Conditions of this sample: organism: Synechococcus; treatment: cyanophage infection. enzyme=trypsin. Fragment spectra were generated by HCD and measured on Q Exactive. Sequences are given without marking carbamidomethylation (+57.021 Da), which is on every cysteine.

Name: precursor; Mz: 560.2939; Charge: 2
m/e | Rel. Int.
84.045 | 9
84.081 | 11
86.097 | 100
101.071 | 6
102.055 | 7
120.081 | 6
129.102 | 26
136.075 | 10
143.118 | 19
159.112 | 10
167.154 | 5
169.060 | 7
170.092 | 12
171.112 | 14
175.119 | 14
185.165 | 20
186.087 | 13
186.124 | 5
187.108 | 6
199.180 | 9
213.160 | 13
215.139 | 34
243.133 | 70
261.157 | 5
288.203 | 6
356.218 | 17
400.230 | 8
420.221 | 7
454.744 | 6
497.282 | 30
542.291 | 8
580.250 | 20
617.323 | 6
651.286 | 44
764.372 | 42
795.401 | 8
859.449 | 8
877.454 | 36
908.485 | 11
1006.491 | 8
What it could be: {"IEILACGTSR": "99%"}
PTMs: only the fixed ones
Elemental formula: C46H82N14O16S
Monoisotopic mass: 1118.5754 Da
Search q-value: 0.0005
Fragment ions: 86.10 L/I immonium | 243.13 b2+ | 651.29 y6+ | 764.37 y7+ | 877.45 y8+ | 215.14 a2+ | 580.25 y5+ | 356.22 b3+ | 175.12 y1+ | 84.05 E-H2O immonium | 1006.49 y9+ | 859.45 y8-H2O+ | 420.22 y4+ | 102.06 E immonium